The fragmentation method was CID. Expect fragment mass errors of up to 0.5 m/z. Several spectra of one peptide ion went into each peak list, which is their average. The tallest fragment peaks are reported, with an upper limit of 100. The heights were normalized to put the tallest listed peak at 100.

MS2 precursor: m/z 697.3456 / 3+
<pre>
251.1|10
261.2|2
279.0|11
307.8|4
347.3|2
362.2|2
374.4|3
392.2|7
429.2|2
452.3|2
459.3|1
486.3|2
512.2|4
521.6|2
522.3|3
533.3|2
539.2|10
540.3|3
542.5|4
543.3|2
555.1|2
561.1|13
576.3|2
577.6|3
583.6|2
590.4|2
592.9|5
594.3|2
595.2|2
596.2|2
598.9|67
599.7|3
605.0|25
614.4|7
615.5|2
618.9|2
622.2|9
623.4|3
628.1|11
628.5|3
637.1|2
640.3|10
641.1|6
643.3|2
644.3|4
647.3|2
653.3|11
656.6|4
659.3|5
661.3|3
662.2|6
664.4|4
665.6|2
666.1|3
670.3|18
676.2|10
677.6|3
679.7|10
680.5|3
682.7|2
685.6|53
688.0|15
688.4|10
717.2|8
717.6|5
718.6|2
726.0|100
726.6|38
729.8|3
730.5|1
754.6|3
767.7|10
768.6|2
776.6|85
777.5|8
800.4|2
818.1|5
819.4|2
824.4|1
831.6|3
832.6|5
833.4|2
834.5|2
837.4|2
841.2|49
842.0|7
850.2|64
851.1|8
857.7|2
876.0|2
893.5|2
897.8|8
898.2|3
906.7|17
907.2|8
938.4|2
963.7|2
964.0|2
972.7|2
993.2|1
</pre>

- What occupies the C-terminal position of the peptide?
  K = lysine.

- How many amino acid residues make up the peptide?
  19 residues in total.

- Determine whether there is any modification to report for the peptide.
  Yes, oxidation on M4.

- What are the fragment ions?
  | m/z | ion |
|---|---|
| 726.0 | y14 2+ |
| 776.6 | y15 2+ |
| 598.9 | y17-H2O 3+ or y11 2+ |
| 850.2 | y16 2+ |
| 605.0 | y17 3+ |
| 906.7 | y17 2+ |
| 279.0 | b2 |
| 628.1 | y12 2+ |
| 640.3 | b5 |
| 251.1 | a2 |
| 539.2 | b4 |
| 622.2 | b5-H2O |
| 392.2 | b3 |
| 614.4 | y5 |
| 540.3 | b4 13C |
| 486.3 | y4 |
| 893.5 | b8 |
| 800.4 | y7 |
| 615.5 | y5 13C |

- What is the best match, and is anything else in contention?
  DYLM(ox)TPVGNPEGADKPNKK, probability 99%

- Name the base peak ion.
  Ion: y14 2+. m/z: 726.0. Corresponds to the last 14 residues (PVGNPEGADKPNKK), charge 2+.

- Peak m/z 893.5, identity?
  m/z 893.5 is labelled b8, which refers to the first 8 residues (DYLMTPVG), charge 1+.

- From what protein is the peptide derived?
  Fructose-bisphosphate aldolase (fba1, P36580), residues 308 to 326.